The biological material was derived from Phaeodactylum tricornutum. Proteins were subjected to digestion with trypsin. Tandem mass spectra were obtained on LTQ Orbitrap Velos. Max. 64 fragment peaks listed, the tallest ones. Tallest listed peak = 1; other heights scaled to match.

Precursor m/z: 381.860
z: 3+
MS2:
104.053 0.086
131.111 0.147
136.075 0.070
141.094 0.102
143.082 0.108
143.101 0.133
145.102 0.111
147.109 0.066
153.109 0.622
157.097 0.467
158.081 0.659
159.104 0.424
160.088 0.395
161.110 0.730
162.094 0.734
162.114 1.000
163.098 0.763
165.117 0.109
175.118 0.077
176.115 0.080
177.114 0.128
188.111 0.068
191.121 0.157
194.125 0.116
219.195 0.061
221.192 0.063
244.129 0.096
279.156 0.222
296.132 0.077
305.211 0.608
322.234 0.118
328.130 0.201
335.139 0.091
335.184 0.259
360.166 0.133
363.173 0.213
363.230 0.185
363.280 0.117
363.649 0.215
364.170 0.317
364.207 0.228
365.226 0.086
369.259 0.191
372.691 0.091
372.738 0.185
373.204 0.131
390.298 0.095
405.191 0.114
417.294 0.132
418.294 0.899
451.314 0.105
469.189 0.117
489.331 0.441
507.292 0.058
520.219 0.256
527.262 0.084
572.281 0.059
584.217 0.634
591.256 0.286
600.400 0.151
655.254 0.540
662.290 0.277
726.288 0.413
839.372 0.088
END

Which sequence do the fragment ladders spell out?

The precursor at m/z 381.860 with charge 3+ has a neutral mass of 1142.558 Da.

y fragments, read from the C-terminus, starting with one water and one proton (19.018):
y1 175.118: +156.100 = R
y3 469.189: +294.071 = tentatively M(+15.99) + M(+15.99)
y4 584.217: +115.028 = D
y5 655.254: +71.037 = A
y6 726.288: +71.034 = A
Remainder from the last y ion to MH+: 417.28 = L/I with the terminal +304.21

b-ion series, N-terminus onward, starting at 1.007 (a proton):
b1 418.294: +417.287 = L/I with the terminal +304.21
b2 489.331: +71.037 = A

So far the sequence reads (itraq8)-LAAD[gap 294.071]R, with masses in place of the unread parts. I and L are not distinguished.

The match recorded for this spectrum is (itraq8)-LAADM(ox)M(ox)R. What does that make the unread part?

- M(ox)M(ox): calculated 294.071, observed 294.071
Peptide mass: 1142.573 Da (calculated).

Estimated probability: 0.90
Annotated peaks:
y1 175.118
y3 469.189
y4 584.217
y5 655.254
y5^2+ 328.130
y6 726.288
y6^2+ 363.649
b1 418.294
b2 489.331
y3-CH4SO 405.191
y4-CH4SO 520.219
y5-CH4SO 591.256
y5-CH4SO^2+ 296.132
y6-CH4SO 662.290
a1 390.298
immonium M 104.053
tag ion 305.211